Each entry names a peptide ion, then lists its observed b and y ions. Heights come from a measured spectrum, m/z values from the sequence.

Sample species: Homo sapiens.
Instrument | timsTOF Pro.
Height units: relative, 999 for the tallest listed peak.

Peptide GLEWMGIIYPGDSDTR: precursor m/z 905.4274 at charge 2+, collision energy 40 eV
276.167 366 y2
300.155 525 b3
478.226 237 y4
486.235 999 b4
593.253 508 y5
617.275 426 b5
674.297 340 b6
747.327 362 y7
787.381 336 b7
900.465 327 b8
910.390 405 y8
1023.474 603 y9
1063.528 220 b9
1193.580 327 y11
1510.699 314 y13

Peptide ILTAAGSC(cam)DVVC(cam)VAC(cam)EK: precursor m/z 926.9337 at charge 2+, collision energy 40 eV
436.186 390 y3
507.223 999 y4
527.319 523 b6
606.292 741 y5
614.351 187 b7
766.322 289 y6
865.391 578 y7
889.408 773 b9
1079.486 656 y9
1087.545 250 b11
1239.517 507 y10
1383.570 297 y12
1454.607 414 y13

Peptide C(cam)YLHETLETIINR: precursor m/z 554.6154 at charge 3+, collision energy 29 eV
324.101 379 b2
402.246 685 y3
402.671 379 b6++
437.185 452 b3
459.213 824 b7++
515.330 663 y4
574.244 423 b4
616.378 999 y5
669.872 809 y11++
703.287 802 b5
745.420 423 y6
804.334 489 b6
858.504 387 y7
917.419 299 b7
1046.461 401 b8
1088.595 605 y9

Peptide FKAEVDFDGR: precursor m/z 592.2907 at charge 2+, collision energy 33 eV
232.140 421 y2
276.171 350 b2
347.167 614 y3
476.250 368 b4
494.236 321 y4
575.319 467 b5
609.263 596 y5
690.346 976 b6
708.331 999 y6
837.374 350 y7
908.411 386 y8
952.441 345 b8
1036.506 263 y9

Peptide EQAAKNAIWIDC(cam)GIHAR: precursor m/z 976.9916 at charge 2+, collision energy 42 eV
642.321 638 b6
713.351 603 y6
713.358 728 b7
941.462 736 y8
1012.521 541 b9
1240.625 305 y10
1240.632 999 b11

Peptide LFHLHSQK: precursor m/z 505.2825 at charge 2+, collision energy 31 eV
275.171 373 y2
362.203 323 y3
398.219 999 b3
499.262 503 y4
612.346 213 y5
648.362 295 b5
735.394 246 b6
749.405 323 y6
863.452 143 b7
896.474 332 y7

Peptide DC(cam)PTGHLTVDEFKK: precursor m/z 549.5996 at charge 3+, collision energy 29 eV
276.065 144 b2
276.163 200 y4++
422.276 325 y3
490.277 217 y8++
491.227 179 b9++
551.319 364 y4
558.806 383 y9++
587.317 347 y10++
637.841 181 y11++
666.346 626 y5
668.246 168 b6
686.367 999 y12++
686.796 19 b12++
750.843 157 b13++
765.414 293 y6
866.462 379 y7
979.546 256 y8
1173.626 177 y10
1274.674 71 y11

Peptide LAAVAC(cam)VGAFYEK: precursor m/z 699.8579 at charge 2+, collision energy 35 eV
714.346 582 y6
813.414 779 y7
813.429 549 b9
973.445 637 y8
1044.482 318 y9
1143.550 999 y10
1285.625 395 y12

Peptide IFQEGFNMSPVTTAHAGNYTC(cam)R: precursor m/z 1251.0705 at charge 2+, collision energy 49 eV
836.394 630 b7
1150.506 561 y10
1151.519 999 b10
1250.587 615 b11
1251.553 615 y11
1350.622 584 y12
1351.635 868 b12

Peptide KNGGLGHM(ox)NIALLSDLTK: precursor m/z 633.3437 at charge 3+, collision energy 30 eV
361.245 460 y3
463.219 603 b9++
519.761 597 b10++
555.280 415 b11++
563.304 999 y5
611.822 765 b12++
664.353 318 b7
668.364 623 b13++
676.388 383 y6
686.369 422 y12++
714.879 688 y13++
769.393 474 b15++
771.421 590 y14++
789.472 467 y7
811.388 350 b8
828.443 629 y16++
860.509 649 y8
885.464 915 y17++
925.431 675 b9
973.593 636 y9

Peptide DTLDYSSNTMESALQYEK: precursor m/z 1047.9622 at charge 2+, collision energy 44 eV
276.155 746 y2
439.219 633 y3
445.193 795 b4
567.277 352 y4
608.256 612 b5
680.361 443 y5
695.288 999 b6
782.320 943 b7
838.430 331 y7
967.473 900 y8
997.411 514 b9
1098.514 422 y9
1199.561 401 y10
1313.604 506 y11
1400.636 492 y12
1487.668 183 y13

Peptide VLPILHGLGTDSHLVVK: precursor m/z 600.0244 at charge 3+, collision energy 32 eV
341.716 376 y6++
345.250 408 y3
449.753 474 y8++
534.806 450 y10++
563.317 349 y11++
631.846 576 y12++
670.870 290 b13++
682.425 999 y6
688.388 470 y13++
727.412 223 b14++
776.946 298 b15++
793.457 654 y15++
797.452 270 y7
898.499 227 y8
955.521 204 y9
1068.605 262 y10
1125.626 251 y11
1262.685 239 y12
1340.732 286 b13
1375.769 223 y13

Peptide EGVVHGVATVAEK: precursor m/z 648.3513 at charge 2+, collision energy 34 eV
276.155 659 y2
385.208 558 b4
446.261 335 y4
522.267 567 b5
579.289 887 b6
678.357 213 b7
717.414 388 y7
749.394 383 b8
774.436 999 y8
850.442 650 b9
911.495 432 y9
949.510 456 b10
1010.563 44 y10
1020.547 412 b11
1149.590 412 b12